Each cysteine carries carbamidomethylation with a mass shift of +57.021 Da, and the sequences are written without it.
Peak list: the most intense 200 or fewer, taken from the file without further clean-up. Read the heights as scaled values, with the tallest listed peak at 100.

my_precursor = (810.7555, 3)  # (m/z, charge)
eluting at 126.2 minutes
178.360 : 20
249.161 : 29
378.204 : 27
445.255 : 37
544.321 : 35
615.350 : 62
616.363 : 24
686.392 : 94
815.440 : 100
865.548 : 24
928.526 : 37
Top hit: YLTPDGSIAEEGVVALEAAVAQAR - fairly confident, 90%
Modifications: none | Chemical formula: C106H172N28O37 | Cleavages seen: 7 of 23 | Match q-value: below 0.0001 | Neutral mass: 2429.245 Da | Stretches of unproven order: Y1-T3, P4-A15, A21-R24
Explained peaks: 249.161 (a2), 378.204 (b3), 445.255 (y4), 544.321 (y5), 615.350 (y6), 686.392 (y7), 815.440 (y8), 928.526 (y9)

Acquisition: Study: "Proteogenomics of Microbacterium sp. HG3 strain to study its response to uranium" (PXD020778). Sample from Microbacterium sp. Experimental condition: strain: HG3. Proteins were digested with trypsin. Source instrument: Q Exactive HF.